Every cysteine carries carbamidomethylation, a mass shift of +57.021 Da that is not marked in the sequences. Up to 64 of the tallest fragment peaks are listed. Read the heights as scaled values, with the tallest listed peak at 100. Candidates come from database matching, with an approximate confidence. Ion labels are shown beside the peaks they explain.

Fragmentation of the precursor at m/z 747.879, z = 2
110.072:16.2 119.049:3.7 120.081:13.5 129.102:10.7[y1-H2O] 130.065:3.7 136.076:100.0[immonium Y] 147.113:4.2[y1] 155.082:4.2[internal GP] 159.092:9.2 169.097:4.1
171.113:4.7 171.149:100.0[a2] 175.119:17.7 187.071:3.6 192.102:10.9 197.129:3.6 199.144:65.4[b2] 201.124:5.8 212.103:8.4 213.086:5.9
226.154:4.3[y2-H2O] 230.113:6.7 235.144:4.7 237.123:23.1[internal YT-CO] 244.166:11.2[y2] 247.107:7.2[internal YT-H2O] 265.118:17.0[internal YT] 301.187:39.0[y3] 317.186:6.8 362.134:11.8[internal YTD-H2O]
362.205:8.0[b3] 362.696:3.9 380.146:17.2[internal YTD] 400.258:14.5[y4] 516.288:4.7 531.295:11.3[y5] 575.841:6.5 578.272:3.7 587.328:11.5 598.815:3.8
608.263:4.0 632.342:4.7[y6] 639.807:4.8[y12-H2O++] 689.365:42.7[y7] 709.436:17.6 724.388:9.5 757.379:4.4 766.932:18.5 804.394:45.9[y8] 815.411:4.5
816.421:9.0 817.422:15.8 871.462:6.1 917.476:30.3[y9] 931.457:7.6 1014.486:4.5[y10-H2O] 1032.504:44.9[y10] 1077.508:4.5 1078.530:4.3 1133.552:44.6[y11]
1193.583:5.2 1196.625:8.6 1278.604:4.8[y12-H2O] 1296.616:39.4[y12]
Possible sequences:
1. VVYTDLDGTMVGPK 0.99
Modifications: none | Elemental formula: C66H107N15O22S | Calculated monoisotopic mass: 1493.7436 Da | Share of listed intensity explained: 72% | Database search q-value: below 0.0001 | Protein match: Haloacid dehalogenase (FRAAL6699, Q0RB66) | Location: 13-26 | Taxon: Frankia alni | Measured neutral mass: 1493.743 Da | Order not shown by the fragments: none

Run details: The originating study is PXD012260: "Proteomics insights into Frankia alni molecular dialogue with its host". The sample was sourced from Frankia alni ACN14a. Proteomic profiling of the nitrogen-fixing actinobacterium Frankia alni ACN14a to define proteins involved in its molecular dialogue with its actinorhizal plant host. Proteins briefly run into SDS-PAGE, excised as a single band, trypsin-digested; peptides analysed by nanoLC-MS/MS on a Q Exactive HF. Sample details: strain: ACN14a. Protein cleavage by trypsin.